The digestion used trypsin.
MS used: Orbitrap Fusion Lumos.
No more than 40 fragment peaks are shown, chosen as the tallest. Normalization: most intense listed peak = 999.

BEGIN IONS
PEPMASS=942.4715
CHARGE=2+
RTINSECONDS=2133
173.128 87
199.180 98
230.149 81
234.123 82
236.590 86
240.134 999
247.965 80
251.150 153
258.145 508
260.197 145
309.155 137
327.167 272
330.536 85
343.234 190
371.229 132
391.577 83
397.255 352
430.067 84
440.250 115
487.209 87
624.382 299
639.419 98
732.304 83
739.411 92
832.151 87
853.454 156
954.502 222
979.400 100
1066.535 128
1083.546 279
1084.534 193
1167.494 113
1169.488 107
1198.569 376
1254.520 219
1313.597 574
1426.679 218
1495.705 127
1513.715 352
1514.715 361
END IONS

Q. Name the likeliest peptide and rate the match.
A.
- GSLISLDDETNDNLHLK: 0.99

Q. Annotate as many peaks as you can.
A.
230.15  a3
240.13  b3-H2O
251.15  internal-LH
258.15  b3
260.20  y2
343.23  a4
371.23  b4
397.26  y3
440.25  b5-H2O
624.38  y5
739.41  y6
853.45  y7
954.50  y8
1083.55  y9
1198.57  y10
1313.60  y11
1426.68  y12
1495.71  y13-H2O
1513.72  y13
1514.72  y13 13C

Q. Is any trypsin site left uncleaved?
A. Count: 0.

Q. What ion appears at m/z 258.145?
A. The peak at m/z 258.145 is the ion b3, which here means the first 3 residues (GSL), charge 1+.